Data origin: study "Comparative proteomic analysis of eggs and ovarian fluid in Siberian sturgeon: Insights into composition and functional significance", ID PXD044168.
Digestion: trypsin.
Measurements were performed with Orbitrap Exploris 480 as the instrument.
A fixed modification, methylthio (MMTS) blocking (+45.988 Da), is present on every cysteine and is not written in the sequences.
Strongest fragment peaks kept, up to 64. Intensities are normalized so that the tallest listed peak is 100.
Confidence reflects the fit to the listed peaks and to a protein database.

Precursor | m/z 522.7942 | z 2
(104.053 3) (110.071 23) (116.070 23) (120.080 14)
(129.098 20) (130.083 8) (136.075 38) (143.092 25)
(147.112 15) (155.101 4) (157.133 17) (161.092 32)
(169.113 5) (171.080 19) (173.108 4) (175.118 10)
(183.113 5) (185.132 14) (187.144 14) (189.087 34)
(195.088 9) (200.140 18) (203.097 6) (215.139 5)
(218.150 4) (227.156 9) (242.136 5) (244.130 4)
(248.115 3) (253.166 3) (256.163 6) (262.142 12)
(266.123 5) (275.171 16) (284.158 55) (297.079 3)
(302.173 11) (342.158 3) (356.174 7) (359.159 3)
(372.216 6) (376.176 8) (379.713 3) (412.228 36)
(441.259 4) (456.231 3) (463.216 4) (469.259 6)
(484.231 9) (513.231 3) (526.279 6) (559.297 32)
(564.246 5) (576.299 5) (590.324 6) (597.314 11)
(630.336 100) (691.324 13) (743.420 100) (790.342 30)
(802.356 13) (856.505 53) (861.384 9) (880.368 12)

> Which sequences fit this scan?
STLLAFHGAK (confident, 99%)

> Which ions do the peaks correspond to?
[(743.420, "y7"), (630.336, "y6"), (284.158, "b3-18"), (856.505, "y8"), (412.228, "y4"), (189.087, "b2"), (161.092, "a2"), (559.297, "y5"), (110.071, "immonium H"), (200.140, "y2-18"), (275.171, "y3"), (147.112, "y1"), (187.144, "internal TL-28"), (120.080, "immonium F"), (302.173, "b3"), (195.088, "internal HG"), (356.174, "internal AFH"), (469.259, "internal LAFH"), (372.216, "y7^2+"), (215.139, "internal TL"), (266.123, "internal HGA"), (218.150, "y2"), (342.158, "internal FHG")]

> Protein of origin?
ES1 protein-like, mitochondrial (EOD39_11754, A0A444UMU3, Acipenser ruthenus), residues 120 to 129; it is shared, with other genes numbering 1.